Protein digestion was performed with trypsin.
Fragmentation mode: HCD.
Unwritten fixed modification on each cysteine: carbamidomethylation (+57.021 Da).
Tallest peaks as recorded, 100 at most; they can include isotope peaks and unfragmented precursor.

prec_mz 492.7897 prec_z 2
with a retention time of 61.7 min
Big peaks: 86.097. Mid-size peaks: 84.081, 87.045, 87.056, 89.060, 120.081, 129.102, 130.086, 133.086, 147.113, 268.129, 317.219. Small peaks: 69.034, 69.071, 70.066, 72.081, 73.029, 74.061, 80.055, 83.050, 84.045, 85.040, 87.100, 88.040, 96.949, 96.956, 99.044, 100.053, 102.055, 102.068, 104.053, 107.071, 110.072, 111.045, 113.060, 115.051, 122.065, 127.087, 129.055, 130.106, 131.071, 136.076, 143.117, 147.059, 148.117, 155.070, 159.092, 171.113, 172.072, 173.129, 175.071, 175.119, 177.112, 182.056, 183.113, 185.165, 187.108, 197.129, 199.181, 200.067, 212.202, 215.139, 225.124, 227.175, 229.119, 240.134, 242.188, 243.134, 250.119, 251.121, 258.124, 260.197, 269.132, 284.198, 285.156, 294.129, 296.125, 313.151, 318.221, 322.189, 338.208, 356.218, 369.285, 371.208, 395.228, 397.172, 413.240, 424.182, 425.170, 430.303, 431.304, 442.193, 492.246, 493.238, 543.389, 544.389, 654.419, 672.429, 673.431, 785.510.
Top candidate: (fo)-GNLELLGLK 85%
Monoisotopic mass: 983.5651 Da | Matched intensity: 61% | Neutral mass: 983.565 Da
Peak identities: 147.113: y_1 +K, 260.197: y_2 +L, 317.219: y_3 +G, 430.303: y_4 +L, 543.389: y_5 +L, 672.429: y_6 +E, 785.510: y_7 +L, 200.067: b_2 +(fo)-GN, 313.151: b_3 +L, 442.193: b_4 +E, 129.102: y_1-H2O, 130.086: y_1-NH3, 242.188: y_2-H2O, 654.419: y_6-H2O, 182.056: b_2-H2O, 296.125: b_3-NH3, 424.182: b_4-H2O, 425.170: b_4-NH3, 172.072: a_2, 285.156: a_3, 143.117: int. LG-CO, 171.113: int. LG, 199.181: int. LL-CO, 215.139: int. LE-CO, 225.124: int. LE-H2O, 227.175: int. LL, 243.134: int. LE, 284.198: int. LLG, 338.208: int. LEL-H2O, 356.218: int. LEL, 413.240: int. ELLG, 84.045: imm(E-H2O), 84.081: imm(K-NH3), 86.097: imm(L/I), 87.056: imm(N), 102.055: imm(E), 87.100: imm(L/I) isotope, 130.106: y_1-H2O isotope, 148.117: y_1 isotope, 318.221: y_3 isotope, 431.304: y_4 isotope, 544.389: y_5 isotope, 673.431: y_6 isotope